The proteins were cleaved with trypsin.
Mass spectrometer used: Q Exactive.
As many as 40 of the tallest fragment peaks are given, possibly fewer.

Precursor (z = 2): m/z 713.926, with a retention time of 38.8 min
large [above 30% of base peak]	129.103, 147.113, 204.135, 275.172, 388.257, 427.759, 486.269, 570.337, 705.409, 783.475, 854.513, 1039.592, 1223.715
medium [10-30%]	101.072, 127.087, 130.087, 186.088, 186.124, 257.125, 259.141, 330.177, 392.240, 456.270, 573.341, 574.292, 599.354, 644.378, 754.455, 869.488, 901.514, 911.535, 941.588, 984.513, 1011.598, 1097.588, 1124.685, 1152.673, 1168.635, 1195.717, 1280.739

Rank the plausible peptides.
RLTDLIAAGQLAGK
Reliability: 99%

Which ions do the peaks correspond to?
101.072 -> immonium Q, 129.103 -> y1-H2O, 130.087 -> y1-NH3, 147.113 -> y1, 186.088 -> int. GQ, 186.124 -> y2-H2O, 204.135 -> y2, 257.125 -> int. AGQ, 275.172 -> y3, 388.257 -> y4, 392.240 -> b7²⁺, 427.759 -> b8²⁺, 456.270 -> b9²⁺, 486.269 -> b4, 573.341 -> y6, 599.354 -> b5, 644.378 -> y7, 705.409 -> p-NH3²⁺, 783.475 -> b7, 854.513 -> b8, 911.535 -> b9, 941.588 -> y10, 1011.598 -> a10, 1039.592 -> b10, 1124.685 -> a11, 1152.673 -> b11, 1195.717 -> a12, 1223.715 -> b12, 1280.739 -> b13

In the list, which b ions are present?
b4, b5, b7, b8, b9, b10, b11, b12 and b13.

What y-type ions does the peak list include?
y1, y2, y3, y4, y6, y7 and y10.

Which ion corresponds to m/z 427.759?
Assignment for m/z 427.759: b8²⁺, i.e. the first 8 residues (RLTDLIAA), charge 2+.